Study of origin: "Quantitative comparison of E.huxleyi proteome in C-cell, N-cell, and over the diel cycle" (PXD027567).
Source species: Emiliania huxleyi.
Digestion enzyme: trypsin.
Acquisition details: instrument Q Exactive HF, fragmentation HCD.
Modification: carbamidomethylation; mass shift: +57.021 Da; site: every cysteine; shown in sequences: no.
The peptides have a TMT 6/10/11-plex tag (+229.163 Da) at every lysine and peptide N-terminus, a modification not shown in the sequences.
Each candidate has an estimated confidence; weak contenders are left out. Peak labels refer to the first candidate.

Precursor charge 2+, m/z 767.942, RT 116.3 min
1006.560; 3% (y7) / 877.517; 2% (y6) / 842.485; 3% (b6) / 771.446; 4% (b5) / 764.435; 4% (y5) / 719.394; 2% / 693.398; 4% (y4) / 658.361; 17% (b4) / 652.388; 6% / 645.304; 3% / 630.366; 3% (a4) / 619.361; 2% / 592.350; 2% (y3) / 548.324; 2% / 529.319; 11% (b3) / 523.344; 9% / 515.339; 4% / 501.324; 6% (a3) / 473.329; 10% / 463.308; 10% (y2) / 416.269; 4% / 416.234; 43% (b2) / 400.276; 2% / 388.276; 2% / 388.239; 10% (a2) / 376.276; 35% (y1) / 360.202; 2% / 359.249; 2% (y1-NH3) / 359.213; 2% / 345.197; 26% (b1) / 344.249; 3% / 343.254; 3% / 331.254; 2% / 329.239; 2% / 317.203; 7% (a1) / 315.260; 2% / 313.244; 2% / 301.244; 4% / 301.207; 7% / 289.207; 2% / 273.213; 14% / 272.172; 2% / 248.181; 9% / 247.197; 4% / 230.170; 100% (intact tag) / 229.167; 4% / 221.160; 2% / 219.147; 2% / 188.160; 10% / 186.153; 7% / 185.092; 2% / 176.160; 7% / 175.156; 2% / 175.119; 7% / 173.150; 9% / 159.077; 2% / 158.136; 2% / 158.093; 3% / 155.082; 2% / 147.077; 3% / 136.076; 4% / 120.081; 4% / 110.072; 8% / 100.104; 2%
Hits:
- DAIEIATESK, 99%
Molecular formula: C61[13C]8H117N13[15N]2O23
Theoretical neutral mass: 1533.8656 Da
Source protein: SBPase (EMIHUDRAFT_442242, R1D7K3)
Organism: Emiliania huxleyi
Neutral mass: 1533.869 Da
Residues whose order the peaks leave open: none